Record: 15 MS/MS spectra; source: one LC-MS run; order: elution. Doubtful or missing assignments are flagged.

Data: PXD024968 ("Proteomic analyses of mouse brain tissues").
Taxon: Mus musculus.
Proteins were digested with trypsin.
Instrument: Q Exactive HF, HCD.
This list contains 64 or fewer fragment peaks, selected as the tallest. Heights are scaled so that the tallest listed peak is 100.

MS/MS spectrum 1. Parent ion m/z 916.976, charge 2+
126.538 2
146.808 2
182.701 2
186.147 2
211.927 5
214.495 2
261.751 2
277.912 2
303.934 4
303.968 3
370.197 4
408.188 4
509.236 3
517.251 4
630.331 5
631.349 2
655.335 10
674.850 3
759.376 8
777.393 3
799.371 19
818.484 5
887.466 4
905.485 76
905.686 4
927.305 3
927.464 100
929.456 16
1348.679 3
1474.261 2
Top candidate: no peptide assigned

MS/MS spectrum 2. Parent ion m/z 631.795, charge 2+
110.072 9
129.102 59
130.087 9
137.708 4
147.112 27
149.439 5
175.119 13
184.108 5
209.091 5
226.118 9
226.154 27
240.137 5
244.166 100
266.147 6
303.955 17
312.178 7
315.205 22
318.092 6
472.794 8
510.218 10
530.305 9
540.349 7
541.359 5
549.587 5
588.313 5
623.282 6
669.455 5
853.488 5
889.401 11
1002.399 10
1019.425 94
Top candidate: NKMEIHEDPK with a sodium ion in place of a proton (+21.982 Da); the site is not settled [0.40]; alternatively anything else [0.60]
Matched peaks: imm(H) 110.07, y1-H2O 129.10, y1-NH3 130.09, y1 147.11, b2-NH3 226.12, y2-H2O 226.15, y2 244.17, y4 510.22, p-NH3^2+ 623.28, y7 889.40, b8-NH3 1002.40, b8 1019.43

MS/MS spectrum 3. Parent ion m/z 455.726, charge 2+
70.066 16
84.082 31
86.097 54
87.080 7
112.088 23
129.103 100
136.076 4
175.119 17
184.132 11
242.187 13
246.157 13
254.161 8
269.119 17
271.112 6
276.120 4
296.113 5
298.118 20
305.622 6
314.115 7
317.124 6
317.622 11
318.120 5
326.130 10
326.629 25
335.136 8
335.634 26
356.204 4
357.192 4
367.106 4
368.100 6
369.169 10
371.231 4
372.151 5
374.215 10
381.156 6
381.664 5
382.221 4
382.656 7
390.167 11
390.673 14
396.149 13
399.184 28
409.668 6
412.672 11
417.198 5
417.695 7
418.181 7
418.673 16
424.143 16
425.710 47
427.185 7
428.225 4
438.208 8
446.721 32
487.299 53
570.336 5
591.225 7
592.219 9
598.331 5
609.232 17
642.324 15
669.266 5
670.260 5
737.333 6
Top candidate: KEQIGAAR + a calcium ion in place of two protons (+37.947 Da) (site open) [0.90]
Matched peaks: imm(K-NH3) 84.08, imm(L/I) 86.10, imm(R-NH3) 112.09, y1 175.12, y2 246.16, b4^2+ 269.12, y4-H2O 356.20, y4-NH3 357.19, y4 374.22, p-H2O^2+ 446.72, y5 487.30, y6-NH3 598.33

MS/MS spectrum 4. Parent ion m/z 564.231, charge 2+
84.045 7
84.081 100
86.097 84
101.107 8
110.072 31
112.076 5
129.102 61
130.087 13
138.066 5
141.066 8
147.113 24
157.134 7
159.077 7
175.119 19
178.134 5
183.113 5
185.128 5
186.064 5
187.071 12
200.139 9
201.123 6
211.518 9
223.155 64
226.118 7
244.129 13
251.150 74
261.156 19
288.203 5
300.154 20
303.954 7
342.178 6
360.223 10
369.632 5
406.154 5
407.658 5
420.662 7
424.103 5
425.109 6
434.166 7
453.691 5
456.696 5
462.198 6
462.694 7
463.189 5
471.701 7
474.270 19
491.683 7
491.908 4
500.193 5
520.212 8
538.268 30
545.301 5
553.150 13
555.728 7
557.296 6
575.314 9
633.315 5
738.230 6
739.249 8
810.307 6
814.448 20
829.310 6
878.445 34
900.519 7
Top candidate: ADIAESQVNK plus an iron(III) ion in place of three protons (+52.911 Da), site not determined [0.90]
Matched peaks: imm(Q-NH3) 84.05, imm(K-NH3) 84.08, imm(L/I) 86.10, imm(K) 101.11, y1-H2O 129.10, y1-NH3 130.09, y1 147.11, a2 159.08, b2 187.07, y2-NH3 244.13, y2 261.16, b3 300.15, internal-QVN 342.18, y3 360.22, y8-H2O^2+ 462.20, b5 553.15, y5-H2O 557.30, y5 575.31, y6-H2O 739.25

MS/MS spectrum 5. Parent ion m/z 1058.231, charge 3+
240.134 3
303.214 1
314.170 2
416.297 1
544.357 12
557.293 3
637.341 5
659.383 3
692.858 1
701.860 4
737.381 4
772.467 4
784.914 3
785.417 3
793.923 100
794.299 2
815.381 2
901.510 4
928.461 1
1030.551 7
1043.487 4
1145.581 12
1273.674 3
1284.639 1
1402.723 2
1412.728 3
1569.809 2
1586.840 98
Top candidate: not identified

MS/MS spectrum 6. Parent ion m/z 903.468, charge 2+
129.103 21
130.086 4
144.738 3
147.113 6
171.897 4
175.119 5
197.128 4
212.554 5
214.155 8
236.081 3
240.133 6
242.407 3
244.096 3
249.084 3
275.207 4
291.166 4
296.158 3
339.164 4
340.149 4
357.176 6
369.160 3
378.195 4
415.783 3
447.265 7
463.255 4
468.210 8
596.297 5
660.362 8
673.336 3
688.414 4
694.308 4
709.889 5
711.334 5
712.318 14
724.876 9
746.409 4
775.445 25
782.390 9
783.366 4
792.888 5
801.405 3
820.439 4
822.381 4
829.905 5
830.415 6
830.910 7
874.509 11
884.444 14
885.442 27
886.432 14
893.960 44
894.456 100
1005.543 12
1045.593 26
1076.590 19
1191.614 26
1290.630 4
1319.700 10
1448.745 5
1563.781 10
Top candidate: QLDEKDAMVSQLSRGK selected as M+1 [0.98]
Modified residues: none; Theoretical neutral mass: 1803.9149 Da
Matched peaks: y1-H2O 129.10, y1-NH3 130.09, y1 147.11, a2 214.16, b3-H2O 339.16, b3-NH3 340.15, b3 357.18, y4 447.27, b4-H2O 468.21, b5-H2O 596.30, y12^2+ 660.36, y6 688.41, b6-H2O 711.33, b6-NH3 712.32, y13^2+ 724.88, y7 775.45, y14^2+ 782.39, b7-NH3 783.37, b14-NH3^2+ 792.89, b14^2+ 801.41, b15^2+ 829.91, y15-NH3^2+ 830.42, y15-NH3^2+ isotope 830.91, y8 874.51, p-H2O^2+ 893.96, p-NH3^2+ 894.46, y9 1005.54, y10 1076.59, y11 1191.61, y12 1319.70, y13 1448.75, y14 1563.78

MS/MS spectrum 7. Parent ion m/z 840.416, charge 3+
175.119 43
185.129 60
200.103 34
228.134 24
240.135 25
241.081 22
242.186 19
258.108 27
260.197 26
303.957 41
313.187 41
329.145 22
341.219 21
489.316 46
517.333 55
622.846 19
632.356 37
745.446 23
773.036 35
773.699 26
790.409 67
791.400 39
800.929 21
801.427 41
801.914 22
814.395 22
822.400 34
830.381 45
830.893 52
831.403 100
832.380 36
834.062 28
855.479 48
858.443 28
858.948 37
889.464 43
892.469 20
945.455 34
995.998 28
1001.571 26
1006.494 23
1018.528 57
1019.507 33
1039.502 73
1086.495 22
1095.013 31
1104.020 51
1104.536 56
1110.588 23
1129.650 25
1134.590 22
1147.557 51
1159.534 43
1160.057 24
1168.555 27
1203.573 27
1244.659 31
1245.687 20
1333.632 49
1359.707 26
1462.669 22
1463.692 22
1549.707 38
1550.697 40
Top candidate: LAQESTM(cam)DVENDKQQLDEKLK [0.35]; alternatively LAQESTMDVE(cam)NDKQQLDEKLK [0.20]; alternatively LAQESTMD(cam)VENDKQQLDEKLK [0.10]; alternatively anything else [0.35]
Matched peaks (top candidate): b2 185.13, y2-H2O 242.19, y2 260.20, b3 313.19, internal-AQE 329.15, y4 517.33, y10^2+ 622.85, y5 632.36, y6 745.45, y7-H2O 855.48, y15^2+ 945.46, y16^2+ 996.00, y8 1001.57, y17^2+ 1039.50, y18-H2O^2+ 1095.01, y18^2+ 1104.02, y9 1129.65, y19-NH3^2+ 1159.53, y20^2+ 1203.57

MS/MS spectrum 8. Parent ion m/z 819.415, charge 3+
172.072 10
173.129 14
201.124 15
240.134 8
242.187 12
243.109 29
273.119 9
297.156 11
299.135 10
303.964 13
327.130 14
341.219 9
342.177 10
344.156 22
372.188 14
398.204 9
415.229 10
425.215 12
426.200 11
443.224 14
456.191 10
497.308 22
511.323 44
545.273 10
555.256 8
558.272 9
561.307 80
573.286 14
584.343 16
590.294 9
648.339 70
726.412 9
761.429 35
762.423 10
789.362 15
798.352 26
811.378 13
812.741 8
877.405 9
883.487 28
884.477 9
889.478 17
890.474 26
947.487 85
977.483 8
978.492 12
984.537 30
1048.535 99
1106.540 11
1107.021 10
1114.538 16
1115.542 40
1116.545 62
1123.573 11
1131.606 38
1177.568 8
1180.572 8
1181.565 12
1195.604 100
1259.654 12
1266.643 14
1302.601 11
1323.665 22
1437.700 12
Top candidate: LKEIEKQDDMTSFYNTPPLGK selected as M+2 [0.85]; alternatively anything else [0.15]
Modified residues: none; Theoretical neutral mass: 2453.2148 Da
Matched peaks: b2 242.19, y5 511.32, y7 726.41, p-H2O^3+ 812.74, y8 889.48, y8 isotope 890.47, b8 984.54, y10-NH3 1106.54, y19^2+ 1107.02, y10 1123.57

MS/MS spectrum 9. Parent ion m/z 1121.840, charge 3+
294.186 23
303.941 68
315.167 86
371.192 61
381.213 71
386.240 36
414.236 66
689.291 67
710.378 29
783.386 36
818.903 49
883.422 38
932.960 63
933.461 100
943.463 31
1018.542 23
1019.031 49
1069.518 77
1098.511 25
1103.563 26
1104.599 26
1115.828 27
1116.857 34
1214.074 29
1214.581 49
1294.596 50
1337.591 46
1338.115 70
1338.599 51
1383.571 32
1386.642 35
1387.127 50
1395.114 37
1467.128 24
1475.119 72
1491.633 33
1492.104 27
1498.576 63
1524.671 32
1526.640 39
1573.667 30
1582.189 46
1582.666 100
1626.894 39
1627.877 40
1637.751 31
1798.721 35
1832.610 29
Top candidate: AKDVC(cam)DSC(cam)SFNVDVEAPRQDSSGQSLESFK selected as M+1 [0.99]
Modified residues: carbamidomethylation on C5 and carbamidomethylation on C8; Theoretical neutral mass: 3361.4827 Da
Matched peaks: y2 294.19, b3 315.17, y3 381.21, a4 386.24, b4 414.24, b6 689.29, y6 710.38, y14^2+ 783.39, y15^2+ 818.90, y16^2+ 883.42, y17^2+ 932.96, y17^2+ isotope 933.46, y10 1069.52, p-NH3^3+ 1115.83, y22^2+ 1214.07, y22^2+ isotope 1214.58, y12-H2O 1294.60, y24^2+ 1337.59, b12 1383.57, y25^2+ 1395.11, y26^2+ 1475.12, b27^2+ 1491.63, b13 1498.58, y27^2+ 1524.67, b28-NH3^2+ 1526.64, y28-NH3^2+ 1573.67, y28^2+ 1582.19

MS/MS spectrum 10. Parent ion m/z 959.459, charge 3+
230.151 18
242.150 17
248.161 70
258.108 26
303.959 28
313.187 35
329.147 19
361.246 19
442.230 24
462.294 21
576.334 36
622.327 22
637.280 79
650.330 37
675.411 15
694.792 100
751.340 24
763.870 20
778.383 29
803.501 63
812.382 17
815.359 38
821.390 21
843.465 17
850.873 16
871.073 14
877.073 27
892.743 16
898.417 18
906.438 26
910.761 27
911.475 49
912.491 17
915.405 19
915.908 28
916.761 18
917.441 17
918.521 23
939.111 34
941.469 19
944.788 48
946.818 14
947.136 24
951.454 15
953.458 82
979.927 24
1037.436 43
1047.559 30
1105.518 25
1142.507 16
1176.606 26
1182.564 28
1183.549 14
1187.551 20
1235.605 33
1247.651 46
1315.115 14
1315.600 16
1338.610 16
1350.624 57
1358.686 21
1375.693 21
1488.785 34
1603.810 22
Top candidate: ALQEAHQQTLDDLQAEEDKVNTLTK with a calcium ion in place of two protons (+37.947 Da) (unlocalised) [0.90]
Matched peaks: y2-H2O 230.15, internal-LQ 242.15, y2 248.16, internal-QE 258.11, b3 313.19, internal-QEA 329.15, y3 361.25, b4 442.23, y4 462.29, y5 576.33, a6 622.33, b11^2+ 637.28, b6 650.33, y6 675.41, b12^2+ 694.79, b13^2+ 751.34, b7 778.38, y7 803.50, b14^2+ 815.36, b15^2+ 850.87, b8 906.44, b16^2+ 915.41, b16^2+ isotope 915.91, y8 918.52, p-H2O^3+ 953.46, b17^2+ 979.93, b18^2+ 1037.44, y9 1047.56, y19-NH3^2+ 1105.52, b20-NH3^2+ 1142.51, y10 1176.61, y20^2+ 1182.56, y11 1247.65, b23^2+ 1315.12, y12-NH3 1358.69, y12 1375.69, y13 1488.79, y14 1603.81

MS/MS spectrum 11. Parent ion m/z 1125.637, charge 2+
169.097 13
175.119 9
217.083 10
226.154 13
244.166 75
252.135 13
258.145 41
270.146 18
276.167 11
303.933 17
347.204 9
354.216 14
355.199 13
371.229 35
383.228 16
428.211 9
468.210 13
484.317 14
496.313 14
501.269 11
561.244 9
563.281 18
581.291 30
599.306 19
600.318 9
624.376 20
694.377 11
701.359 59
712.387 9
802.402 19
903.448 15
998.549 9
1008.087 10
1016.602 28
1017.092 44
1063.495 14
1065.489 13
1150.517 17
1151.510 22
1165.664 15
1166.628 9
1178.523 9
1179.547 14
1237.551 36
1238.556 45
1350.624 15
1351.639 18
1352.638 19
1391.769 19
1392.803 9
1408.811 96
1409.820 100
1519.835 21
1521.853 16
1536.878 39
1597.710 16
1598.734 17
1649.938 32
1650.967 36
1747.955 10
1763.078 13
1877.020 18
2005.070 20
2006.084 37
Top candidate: SEPATLLQPVTIREIVEQPK selected as M+2 [0.90]
Modified residues: none; Theoretical neutral mass: 2247.2474 Da
Matched peaks: b2 217.08, y2-H2O 226.15, y2 244.17, internal-PAT-H2O 252.14, internal-PAT 270.15, y3-H2O 354.22, y3-NH3 355.20, internal-PATL 383.23, b5-H2O 468.21, internal-PATLL 496.31, y4 501.27, b6-H2O 581.29, b6 599.31, internal-PATLLQ 624.38, b7-H2O 694.38, b7 712.39, y8 998.55, y18-NH3^2+ 1008.09, y18^2+ 1016.60, y12-NH3 1391.77, y12 1408.81, y12 isotope 1409.82, y13-NH3 1519.84, y13 1536.88, y14 1649.94, b17 1877.02, b18 2005.07, b18 isotope 2006.08

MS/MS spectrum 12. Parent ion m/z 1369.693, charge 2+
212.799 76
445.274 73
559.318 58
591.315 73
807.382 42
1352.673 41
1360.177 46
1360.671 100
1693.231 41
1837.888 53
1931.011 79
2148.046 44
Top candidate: YALKDTDEEVREFLQNNLNLQGK selected as M+1 [0.40]; alternatively YALKDTDEEVREFLQN(deam)NLNLQGK [0.10]; alternatively anything else [0.50]
Matched peaks (top candidate): y4 445.27, y5 559.32, b5 591.32, b7 807.38, p-H2O^2+ 1360.18, p-NH3^2+ 1360.67, b15 1837.89, y16 1931.01

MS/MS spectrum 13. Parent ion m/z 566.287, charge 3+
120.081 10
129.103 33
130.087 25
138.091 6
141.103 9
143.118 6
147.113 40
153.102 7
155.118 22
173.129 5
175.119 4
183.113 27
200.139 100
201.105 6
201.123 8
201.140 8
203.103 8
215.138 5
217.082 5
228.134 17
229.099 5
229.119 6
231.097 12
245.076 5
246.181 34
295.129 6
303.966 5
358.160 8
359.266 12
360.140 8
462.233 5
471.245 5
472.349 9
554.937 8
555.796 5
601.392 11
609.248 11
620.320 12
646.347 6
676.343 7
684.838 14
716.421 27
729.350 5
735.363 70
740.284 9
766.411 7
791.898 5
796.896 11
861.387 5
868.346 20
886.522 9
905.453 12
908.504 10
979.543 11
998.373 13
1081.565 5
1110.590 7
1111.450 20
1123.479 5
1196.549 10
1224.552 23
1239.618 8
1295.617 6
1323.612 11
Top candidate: NLTEEMAGLDEIIVK and a sodium ion in place of a proton (+21.982 Da), position not fixed by the fragments [0.90]
Matched peaks: y1-H2O 129.10, y1-NH3 130.09, y1 147.11, a2 200.14, internal-LD-CO 201.12, internal-TE-CO 203.10, internal-LT 215.14, internal-DE-CO 217.08, b2 228.13, internal-LD 229.12, internal-TE 231.10, internal-DE 245.08, y2 246.18, internal-LDE 358.16, y3 359.27, internal-LDEI 471.25, y4 472.35, y5 601.39, b5 609.25, y11^2+ 620.32, y12^2+ 684.84, y6 716.42, y13^2+ 735.36, b6 740.28, y14^2+ 791.90, b8 868.35, y8 886.52, y11 1239.62

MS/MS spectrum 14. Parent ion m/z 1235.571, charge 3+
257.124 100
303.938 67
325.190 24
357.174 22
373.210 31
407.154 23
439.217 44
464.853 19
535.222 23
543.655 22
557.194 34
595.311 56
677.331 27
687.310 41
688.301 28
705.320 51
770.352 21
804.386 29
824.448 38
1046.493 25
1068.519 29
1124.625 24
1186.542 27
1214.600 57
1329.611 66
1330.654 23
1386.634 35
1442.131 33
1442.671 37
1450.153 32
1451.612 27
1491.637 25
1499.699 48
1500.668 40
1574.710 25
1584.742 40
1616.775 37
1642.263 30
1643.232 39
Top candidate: AGQYDGLVELATIC(cam)ALC(cam)NDSSLDFNETKGVYEK, carrying an aluminium ion in place of three protons (+23.958 Da) at an undetermined site [0.40]; alternatively anything else [0.60]
Matched peaks: b3 257.12, internal-QYD 407.15, y3 439.22, b5 535.22, y5 595.31, b7-H2O 687.31, b7-NH3 688.30, b7 705.32, b8 804.39, y7 824.45, y10 1214.60, y11 1329.61, y24^2+ 1386.63, y25-H2O^2+ 1442.13, y26^2+ 1500.67, y14 1616.78, y29^2+ 1643.23

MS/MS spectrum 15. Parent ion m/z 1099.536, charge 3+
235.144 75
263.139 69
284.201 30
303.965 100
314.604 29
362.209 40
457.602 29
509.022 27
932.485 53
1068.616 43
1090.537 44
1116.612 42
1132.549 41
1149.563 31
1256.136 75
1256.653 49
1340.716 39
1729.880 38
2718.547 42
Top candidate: YVVC(cam)FDPLDGSSN(deam)IDC(cam)LASIGTIFAIYRK selected as M+1 [0.50]; alternatively YVVC(cam)FDPLDGSSNIDC(cam)LASIGTIFAIYRK selected as M+2 [0.10]; alternatively anything else [0.40]
Matched peaks (top candidate): a2 235.14, b2 263.14, b3 362.21, y9 1068.62, y23^2+ 1256.65